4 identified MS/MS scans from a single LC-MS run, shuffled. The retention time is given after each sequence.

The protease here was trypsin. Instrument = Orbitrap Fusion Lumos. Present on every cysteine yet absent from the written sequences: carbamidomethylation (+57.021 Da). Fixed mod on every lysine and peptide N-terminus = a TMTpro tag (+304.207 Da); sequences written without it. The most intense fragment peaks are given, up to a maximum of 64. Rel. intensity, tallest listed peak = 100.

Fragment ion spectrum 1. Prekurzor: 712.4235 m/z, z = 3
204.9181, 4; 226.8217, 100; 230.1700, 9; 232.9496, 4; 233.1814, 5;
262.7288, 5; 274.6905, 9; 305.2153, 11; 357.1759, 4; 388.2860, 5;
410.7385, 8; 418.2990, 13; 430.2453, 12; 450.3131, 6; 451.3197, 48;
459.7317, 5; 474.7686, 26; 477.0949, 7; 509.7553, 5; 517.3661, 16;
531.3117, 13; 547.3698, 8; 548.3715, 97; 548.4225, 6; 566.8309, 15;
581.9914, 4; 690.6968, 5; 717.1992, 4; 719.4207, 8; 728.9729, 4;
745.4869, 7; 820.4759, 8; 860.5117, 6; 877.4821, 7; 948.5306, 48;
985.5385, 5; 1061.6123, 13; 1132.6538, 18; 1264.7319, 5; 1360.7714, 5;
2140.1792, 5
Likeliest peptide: IVSN[+0.9840]TGALALDQVPK
Conf.: fairly confident, 95%
Other candidates: none
Matched peaks:
  548.3715 y(2)
  948.5306 b(7)
  451.3197 y(1)
  1132.6538 b(9)
  517.3661 b(2)
  418.2990 b(1)
  1061.6123 b(8)
  305.2153 cleaved tag
  274.6905 y(2)^2
  820.4759 b(5)
  719.4207 b(4)
  877.4821 b(6)
  1360.7714 b(11)
  357.1759 internal LDQ
Eluted at 77.3 min

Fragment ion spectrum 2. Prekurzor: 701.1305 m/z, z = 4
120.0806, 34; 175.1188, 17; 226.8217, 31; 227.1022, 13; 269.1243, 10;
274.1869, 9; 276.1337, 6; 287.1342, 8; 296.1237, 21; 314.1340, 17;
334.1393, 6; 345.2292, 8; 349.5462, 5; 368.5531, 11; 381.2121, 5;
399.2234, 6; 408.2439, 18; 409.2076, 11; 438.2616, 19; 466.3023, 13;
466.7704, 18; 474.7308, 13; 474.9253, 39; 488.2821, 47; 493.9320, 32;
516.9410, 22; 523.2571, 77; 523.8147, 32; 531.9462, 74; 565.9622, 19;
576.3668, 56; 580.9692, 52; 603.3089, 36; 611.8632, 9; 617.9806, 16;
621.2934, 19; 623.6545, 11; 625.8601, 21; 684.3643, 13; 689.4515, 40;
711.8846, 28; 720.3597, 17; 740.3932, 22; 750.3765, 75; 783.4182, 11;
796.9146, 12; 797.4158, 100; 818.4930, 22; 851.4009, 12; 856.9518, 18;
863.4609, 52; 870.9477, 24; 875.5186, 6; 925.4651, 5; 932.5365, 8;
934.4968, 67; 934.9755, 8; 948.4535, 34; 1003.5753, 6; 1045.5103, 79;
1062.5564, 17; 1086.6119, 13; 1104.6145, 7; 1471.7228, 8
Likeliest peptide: TVALEGGATILPESLPPMVNTSSGR
Conf.: confident, 98%
Other candidates: none
Matched peaks:
  1045.5103 y(10)
  523.2571 y(10)^2
  576.3668 b(3)
  689.4515 b(4)
  948.4535 y(9)
  818.4930 b(5)
  296.1237 internal PES-H2O
  621.2934 y(6)
  175.1188 y(1)
  314.1340 internal PES
  720.3597 y(7)
  474.7308 y(9)^2
  1086.6119 b(9)-H2O
  851.4009 y(8)
  1471.7228 y(14)
  287.1342 internal GGAT
  932.5365 b(7)
  1104.6145 b(9)
  875.5186 b(6)
  1003.5753 b(8)
Eluted at 84.3 min

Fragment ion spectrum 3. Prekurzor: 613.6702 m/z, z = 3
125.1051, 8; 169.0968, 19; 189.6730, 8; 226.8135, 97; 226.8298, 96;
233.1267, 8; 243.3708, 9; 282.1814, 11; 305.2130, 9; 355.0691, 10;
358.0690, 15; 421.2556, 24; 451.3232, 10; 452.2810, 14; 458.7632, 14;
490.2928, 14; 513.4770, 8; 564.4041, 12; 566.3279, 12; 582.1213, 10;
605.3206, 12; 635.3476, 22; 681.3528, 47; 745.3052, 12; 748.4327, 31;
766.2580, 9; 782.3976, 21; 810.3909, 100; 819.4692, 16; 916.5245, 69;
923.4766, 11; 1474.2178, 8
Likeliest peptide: FNDEIPAIVDVFR
Conf.: confident, 99%
Other candidates: none
Matched peaks:
  810.3909 b(4)
  916.5245 y(8)
  681.3528 b(3)
  748.4327 y(6)
  421.2556 y(3)
  635.3476 y(5)
  782.3976 a(4)
  169.0968 internal PA
  819.4692 y(7)
  452.2810 b(1)
  458.7632 y(8)^2
  566.3279 b(2)
  923.4766 b(5)
  282.1814 internal IPA
  305.2130 cleaved tag
Eluted at 91.3 min

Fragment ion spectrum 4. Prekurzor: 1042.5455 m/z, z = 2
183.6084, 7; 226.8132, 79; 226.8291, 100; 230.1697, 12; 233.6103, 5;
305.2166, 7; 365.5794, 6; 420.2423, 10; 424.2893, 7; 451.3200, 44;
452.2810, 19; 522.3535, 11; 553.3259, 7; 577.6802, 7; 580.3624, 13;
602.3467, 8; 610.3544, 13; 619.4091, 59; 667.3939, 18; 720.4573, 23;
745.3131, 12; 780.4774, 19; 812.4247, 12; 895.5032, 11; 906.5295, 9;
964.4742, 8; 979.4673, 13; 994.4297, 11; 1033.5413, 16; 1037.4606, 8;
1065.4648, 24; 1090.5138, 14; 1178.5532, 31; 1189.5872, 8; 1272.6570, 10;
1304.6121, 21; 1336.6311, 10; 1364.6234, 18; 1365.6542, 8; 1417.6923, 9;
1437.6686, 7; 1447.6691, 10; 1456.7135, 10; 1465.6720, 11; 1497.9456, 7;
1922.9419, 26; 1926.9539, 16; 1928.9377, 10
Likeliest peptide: FTGW[+15.9949]YDVDLSEK
Conf.: fairly confident, 90%
Other candidates: none
Matched peaks:
  451.3200 y(1)
  1304.6121 b(8)
  452.2810 b(1)
  780.4774 y(4)
  667.3939 y(3)
  1033.5413 precursor-H2O^2
  1090.5138 b(6)
  580.3624 y(2)
  610.3544 b(3)
  812.4247 b(4)
  895.5032 y(5)
  1456.7135 y(9)-H2O
  1272.6570 y(8)
  1417.6923 b(9)
  1189.5872 b(7)
  553.3259 b(2)
  424.2893 a(1)
  305.2166 cleaved tag
Eluted at 80.3 min